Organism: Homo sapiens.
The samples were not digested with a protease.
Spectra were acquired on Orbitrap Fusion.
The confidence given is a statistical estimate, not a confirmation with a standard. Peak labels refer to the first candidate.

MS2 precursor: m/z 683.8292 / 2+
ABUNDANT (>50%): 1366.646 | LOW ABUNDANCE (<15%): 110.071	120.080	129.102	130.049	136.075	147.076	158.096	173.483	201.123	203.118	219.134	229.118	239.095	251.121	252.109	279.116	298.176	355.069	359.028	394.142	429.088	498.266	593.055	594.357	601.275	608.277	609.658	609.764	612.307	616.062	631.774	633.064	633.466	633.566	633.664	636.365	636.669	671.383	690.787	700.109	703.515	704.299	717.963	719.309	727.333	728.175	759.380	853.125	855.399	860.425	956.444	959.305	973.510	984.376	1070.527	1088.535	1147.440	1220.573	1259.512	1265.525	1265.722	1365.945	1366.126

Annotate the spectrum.
y1 +Q: 147.076
y4 +HTL: 498.266
y5 +N: 612.307
y6 +F: 759.380
y7 +T: 860.425
y8 +L: 973.510
y9 +D: 1088.535
b2 +FM: 279.116
b3 +D: 394.142
b5 +LT: 608.277
b10: 1220.573
y1-NH3: 130.049
y9-H2O: 1070.527
a2: 251.121
parent: 1366.646
imm. H: 110.071
imm. F: 120.080

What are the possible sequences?
1. FMDLTFNHTLQ, probability 99%

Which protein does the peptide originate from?
Outer kinetochore KNL1 complex subunit KNL1 (KNL1, Q8NG31), residues 344 to 354.

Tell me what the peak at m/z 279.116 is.
mz=279.116; ion=b2; description=the first 2 residues (FM), charge 1+

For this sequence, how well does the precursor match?
Against the calculated m/z of 683.8266, the error is +3.7 ppm.

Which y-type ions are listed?
y1, y4, y5, y6, y7, y8 and y9.